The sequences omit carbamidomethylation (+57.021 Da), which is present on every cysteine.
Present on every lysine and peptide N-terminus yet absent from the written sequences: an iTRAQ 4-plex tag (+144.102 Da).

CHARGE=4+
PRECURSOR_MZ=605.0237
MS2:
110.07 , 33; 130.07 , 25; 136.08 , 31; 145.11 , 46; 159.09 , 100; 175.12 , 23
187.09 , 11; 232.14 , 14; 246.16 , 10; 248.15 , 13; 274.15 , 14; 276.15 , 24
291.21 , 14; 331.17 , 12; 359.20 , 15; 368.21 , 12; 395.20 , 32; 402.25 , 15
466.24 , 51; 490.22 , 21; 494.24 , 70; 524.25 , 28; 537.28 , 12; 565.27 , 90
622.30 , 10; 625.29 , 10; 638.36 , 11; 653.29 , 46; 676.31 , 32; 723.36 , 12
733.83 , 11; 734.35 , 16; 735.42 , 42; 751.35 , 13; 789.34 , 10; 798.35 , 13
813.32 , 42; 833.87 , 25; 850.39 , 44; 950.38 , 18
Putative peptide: EGYAWAEDKEHCEEYGR
Reliability: secure
Could also be: none in contention
PTMs: only the fixed ones | Chemical formula: C99[13C]6H149N27[15N]2O35S | Mass error: +1.0 ppm | Explained intensity: 77% | Protein's organism: Mus musculus | Stretches of unproven order: K9-E10
Peak labels:
y1 175.12
y2 232.14
y3 395.20
y4 524.25
y5 653.29
y6 813.32
y7 950.38
y9++ 676.31
y10++ 733.83
y11++ 798.35
y12++ 833.87
b1 274.15
b2 331.17
b3 494.24
b4 565.27
b5 751.35
b10++ 734.35
y11-H2O++ 789.34
a1 246.16
a3 466.24
a4 537.28
a5 723.36
internal KE 402.25
immonium H 110.07
immonium Y 136.08
immonium W 159.09
whole tag 145.11

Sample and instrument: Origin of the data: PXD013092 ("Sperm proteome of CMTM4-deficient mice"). The analysed material came from Mus musculus. Recorded for this sample: material: sperm; itraq mix: Cmtm4 knockout and wild type. Cleaved with trypsin. Spectrometer: Q Exactive.